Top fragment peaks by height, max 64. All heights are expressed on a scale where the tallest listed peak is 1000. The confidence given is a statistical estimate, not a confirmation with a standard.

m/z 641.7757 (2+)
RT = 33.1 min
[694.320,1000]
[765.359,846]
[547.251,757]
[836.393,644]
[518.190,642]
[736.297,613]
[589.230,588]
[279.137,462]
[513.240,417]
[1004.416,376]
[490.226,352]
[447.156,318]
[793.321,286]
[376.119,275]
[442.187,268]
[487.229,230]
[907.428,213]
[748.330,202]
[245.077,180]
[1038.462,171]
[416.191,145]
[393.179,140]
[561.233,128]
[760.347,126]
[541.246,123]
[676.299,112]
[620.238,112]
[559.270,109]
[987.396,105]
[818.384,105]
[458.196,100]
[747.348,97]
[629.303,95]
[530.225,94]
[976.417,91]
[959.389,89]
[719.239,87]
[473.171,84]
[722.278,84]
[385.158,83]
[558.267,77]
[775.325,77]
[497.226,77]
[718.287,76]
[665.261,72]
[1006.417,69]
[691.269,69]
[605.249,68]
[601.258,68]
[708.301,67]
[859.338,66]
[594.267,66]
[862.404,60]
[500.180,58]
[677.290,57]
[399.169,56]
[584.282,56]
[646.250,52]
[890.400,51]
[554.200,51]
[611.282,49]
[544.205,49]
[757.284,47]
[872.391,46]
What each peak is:
* 245.077 = b2
* 279.137 = y2
* 376.119 = b3
* 393.179 = y3
* 416.191 = int(FGPN)
* 447.156 = b4
* 490.226 = y4
* 500.180 = b5-H2O
* 518.190 = b5
* 530.225 = y5-NH3
* 547.251 = y5
* 561.233 = a6
* 589.230 = b6
* 677.290 = y6-NH3
* 694.320 = y6
* 708.301 = a7
* 718.287 = b7-H2O
* 736.297 = b7
* 748.330 = y7-NH3
* 765.359 = y7
* 793.321 = b8
* 836.393 = y8
* 890.400 = y9-NH3
* 907.428 = y9
* 976.417 = a10
* 987.396 = b10-NH3
* 1004.416 = b10
* 1038.462 = y10
Peptide call: DEMAAAFGPNPY
Probability: 99%
Error: +2.5 ppm; Explained intensity: 72%; Cleavages seen: 9 of 11; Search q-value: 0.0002; Observed mass: 1281.537 Da; Residues whose order the peaks leave open: D1-E2, P11-Y12

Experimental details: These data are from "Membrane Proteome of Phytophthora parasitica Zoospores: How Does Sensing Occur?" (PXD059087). Sample: Phytophthora nicotianae. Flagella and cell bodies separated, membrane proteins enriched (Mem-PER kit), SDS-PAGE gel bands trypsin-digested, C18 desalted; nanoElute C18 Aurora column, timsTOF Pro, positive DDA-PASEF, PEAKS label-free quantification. Conditions of this sample: material: zoospore cell body membrane fraction; time: zoospore stage; medium: V8 liquid medium, then 2% water agar for 7 days, zoospores released in water; extract: membrane-enriched (Mem-PER), SDS-PAGE gel band in-gel tryptic digest. Digestion protease: trypsin. The instrument was timsTOF Pro.